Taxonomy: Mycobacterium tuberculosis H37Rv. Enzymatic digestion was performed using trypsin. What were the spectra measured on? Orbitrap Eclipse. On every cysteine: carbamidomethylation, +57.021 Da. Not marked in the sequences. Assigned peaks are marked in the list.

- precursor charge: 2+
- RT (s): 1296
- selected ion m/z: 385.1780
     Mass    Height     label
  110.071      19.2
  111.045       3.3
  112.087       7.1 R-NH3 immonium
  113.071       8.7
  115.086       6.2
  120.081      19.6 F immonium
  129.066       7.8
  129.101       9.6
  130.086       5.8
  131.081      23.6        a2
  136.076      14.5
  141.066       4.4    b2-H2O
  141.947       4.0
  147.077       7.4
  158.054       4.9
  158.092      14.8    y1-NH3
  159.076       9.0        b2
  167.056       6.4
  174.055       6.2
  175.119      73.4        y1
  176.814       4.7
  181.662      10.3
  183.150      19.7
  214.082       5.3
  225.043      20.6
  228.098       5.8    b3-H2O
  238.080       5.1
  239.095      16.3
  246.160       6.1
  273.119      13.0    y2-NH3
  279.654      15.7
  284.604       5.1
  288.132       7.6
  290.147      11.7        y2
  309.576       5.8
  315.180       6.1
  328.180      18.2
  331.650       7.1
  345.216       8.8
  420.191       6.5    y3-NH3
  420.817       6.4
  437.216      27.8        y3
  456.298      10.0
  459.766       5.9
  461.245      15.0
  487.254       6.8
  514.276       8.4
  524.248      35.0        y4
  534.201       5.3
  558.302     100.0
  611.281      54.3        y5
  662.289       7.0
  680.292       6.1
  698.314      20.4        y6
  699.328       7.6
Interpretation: ASSSFDR, very high
Molecular formula: C31H48N10O13 | Bond coverage: 6 of 6 | Source protein: Conserved protein (Rv0047c, P71704) | Residues: 137-143 | Precursor neutral mass: 768.341 Da